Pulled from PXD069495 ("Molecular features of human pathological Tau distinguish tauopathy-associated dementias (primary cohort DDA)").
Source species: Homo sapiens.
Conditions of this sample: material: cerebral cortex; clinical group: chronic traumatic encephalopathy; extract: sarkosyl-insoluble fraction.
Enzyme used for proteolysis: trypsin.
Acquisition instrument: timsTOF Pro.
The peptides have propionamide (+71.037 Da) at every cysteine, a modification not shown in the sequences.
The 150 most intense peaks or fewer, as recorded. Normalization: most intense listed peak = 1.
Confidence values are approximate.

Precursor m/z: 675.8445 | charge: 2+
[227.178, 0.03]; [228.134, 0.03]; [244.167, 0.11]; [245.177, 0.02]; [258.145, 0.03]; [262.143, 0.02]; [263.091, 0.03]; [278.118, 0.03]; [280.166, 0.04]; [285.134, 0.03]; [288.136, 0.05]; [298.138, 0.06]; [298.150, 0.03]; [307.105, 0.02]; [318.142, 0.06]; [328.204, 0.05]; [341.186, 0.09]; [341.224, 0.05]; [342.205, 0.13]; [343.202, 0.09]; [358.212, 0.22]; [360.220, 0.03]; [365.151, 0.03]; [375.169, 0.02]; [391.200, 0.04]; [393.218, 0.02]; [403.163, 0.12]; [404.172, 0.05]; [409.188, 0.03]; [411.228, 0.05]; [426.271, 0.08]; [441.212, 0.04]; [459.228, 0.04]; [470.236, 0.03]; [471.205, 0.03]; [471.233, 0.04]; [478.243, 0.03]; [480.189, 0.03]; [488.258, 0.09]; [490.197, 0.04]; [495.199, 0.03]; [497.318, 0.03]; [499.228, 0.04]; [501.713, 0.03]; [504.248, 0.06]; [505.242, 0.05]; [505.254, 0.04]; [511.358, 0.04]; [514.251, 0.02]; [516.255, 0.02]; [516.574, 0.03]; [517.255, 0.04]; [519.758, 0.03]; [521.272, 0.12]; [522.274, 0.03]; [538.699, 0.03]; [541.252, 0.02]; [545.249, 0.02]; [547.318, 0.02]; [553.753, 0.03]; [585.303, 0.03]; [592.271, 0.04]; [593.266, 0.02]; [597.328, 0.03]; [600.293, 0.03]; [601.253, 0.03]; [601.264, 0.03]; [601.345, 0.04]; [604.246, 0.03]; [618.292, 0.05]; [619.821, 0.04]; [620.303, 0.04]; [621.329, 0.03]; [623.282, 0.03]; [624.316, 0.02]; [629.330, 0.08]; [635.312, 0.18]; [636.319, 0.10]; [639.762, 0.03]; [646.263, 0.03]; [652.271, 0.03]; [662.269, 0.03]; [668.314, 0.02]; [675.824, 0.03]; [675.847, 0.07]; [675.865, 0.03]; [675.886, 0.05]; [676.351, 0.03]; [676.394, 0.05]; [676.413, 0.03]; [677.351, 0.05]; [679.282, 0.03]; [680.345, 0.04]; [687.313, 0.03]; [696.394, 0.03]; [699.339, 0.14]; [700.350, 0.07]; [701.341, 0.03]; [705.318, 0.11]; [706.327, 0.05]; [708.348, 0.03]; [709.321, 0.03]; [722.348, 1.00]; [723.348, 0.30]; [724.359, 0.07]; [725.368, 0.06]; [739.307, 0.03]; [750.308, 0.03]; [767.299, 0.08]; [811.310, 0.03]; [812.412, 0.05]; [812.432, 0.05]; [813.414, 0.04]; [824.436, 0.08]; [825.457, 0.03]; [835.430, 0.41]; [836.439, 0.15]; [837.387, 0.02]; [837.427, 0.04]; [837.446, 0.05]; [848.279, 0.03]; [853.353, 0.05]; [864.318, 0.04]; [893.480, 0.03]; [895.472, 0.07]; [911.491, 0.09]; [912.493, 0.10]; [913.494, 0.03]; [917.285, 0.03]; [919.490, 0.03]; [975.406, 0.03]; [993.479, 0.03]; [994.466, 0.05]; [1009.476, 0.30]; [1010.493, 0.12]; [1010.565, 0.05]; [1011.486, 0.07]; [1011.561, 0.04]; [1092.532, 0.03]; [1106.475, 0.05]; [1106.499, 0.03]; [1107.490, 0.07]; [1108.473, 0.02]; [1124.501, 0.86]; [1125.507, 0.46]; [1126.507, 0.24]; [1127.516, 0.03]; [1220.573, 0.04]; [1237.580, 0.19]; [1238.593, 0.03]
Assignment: ILDCLSNYNPK (0.99)
Elemental formula: C59H95N15O19S; Calculated monoisotopic mass: 1349.6649 Da; Error: +7.0 ppm; Matched intensity: 58%; Backbone bonds with an ion: 9 of 10; Protein match: AP-2 complex subunit beta (AP2B1, P63010); Residues: 222-232; Taxon: Homo sapiens; Specificity: one end was not made by the enzyme; Order not shown by the fragments: P10-K11
Fragment ions: y(2) at 244.17, y(3) at 358.21, y(4) at 521.27, y(5) at 635.31, y(6) at 722.35, y(7) at 835.43, y(8) at 1009.48, y(8) 2+ at 505.24, y(9) at 1124.50, y(10) at 1237.58, b(2) at 227.18, b(3) at 342.21, b(4) at 516.26, b(5) at 629.33, b(8) at 993.48, y(3)-NH3 at 341.19, y(4)-NH3 at 504.25, y(5)-NH3 at 618.29, y(6)-NH3 at 705.32, y(9)-H2O at 1106.50, y(9)-NH3 at 1107.49, y(9)-H2O 2+ at 553.75, y(10)-NH3 at 1220.57, b(7)-H2O at 812.41, a(4) at 488.26, int CL at 288.14, int CLS at 375.17, int LDC at 403.16, int DCLS at 490.20, y(4)-NH3 isotope at 505.25, y(4) isotope at 522.27, y(5) isotope at 636.32, y(6)-NH3 isotope at 706.33, y(6) isotope at 723.35, b(7)-H2O isotope at 813.41, y(7) isotope at 836.44, y(7) 2nd isotope at 837.45, y(9) isotope at 1125.51, y(9) 2nd isotope at 1126.51, y(9) 3rd isotope at 1127.52, y(10) isotope at 1238.59